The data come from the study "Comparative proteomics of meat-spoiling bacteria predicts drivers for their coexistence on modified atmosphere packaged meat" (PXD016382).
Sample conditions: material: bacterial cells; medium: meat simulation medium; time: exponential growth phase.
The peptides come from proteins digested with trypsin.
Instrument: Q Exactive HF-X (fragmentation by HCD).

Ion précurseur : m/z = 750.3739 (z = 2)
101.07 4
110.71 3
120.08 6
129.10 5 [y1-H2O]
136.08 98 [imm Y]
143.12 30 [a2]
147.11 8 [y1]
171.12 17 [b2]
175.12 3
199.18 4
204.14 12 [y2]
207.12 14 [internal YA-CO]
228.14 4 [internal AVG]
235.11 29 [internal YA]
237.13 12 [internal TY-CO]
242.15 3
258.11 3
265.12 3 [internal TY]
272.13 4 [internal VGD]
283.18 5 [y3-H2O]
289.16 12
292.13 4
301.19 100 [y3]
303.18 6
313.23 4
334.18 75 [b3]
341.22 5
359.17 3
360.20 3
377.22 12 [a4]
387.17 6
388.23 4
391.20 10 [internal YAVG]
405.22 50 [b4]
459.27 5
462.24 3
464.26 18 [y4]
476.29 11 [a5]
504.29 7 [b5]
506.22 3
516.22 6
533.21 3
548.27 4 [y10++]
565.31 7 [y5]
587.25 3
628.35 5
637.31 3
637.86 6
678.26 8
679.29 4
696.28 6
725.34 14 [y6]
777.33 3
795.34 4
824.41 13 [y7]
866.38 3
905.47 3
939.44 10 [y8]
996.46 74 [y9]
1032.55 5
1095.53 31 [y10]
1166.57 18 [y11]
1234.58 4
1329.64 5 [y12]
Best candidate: GIYAVGDVC(+57.02)TYPGK
Reliability: 0.99
Mods: carbamidomethylation on C9; Elemental formula: C67H102N16O21S; Cleavages seen: 12 of 13; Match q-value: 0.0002; Order not shown by the fragments: G1-I2